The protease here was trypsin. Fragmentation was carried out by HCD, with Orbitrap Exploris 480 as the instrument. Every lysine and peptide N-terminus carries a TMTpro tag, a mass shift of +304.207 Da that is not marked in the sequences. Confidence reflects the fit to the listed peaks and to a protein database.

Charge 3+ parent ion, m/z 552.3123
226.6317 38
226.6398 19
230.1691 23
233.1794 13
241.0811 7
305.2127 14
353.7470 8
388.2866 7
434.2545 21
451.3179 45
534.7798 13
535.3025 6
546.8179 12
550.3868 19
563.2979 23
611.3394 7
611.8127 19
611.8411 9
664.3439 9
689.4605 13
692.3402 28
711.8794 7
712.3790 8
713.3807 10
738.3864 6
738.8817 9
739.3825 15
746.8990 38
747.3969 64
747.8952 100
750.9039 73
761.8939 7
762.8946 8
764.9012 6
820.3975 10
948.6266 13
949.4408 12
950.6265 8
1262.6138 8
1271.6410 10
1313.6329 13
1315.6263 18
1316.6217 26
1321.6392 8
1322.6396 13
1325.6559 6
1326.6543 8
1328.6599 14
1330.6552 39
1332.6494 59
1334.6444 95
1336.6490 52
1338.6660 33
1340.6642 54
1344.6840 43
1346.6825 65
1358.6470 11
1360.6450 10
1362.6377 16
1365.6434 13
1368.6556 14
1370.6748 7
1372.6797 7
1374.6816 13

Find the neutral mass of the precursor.
The m/z less the proton mass (1.00728), all multiplied by 3, is 1653.915 Da.

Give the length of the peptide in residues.
The peptide has 8 residues.

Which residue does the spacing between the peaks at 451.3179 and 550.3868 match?
For a gap of 99.0689, the match is valine (V), with residue mass 99.0684.

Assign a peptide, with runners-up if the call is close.
#1 EEEQERVK - 99%

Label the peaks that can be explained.
451.3179: y1, 550.3868: y2, 353.7470: y3(2+), 546.8179: y6(2+), 611.3394: y7(2+), 434.2545: b1, 563.2979: b2, 692.3402: b3, 820.3975: b4, 949.4408: b5, 689.4605: y3-17, 535.3025: a2, 664.3439: a3, 305.2127: whole tag, 611.8411: y7(2+) isotope

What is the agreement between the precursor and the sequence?
Calculated m/z: 552.3134; error: -1.9 ppm.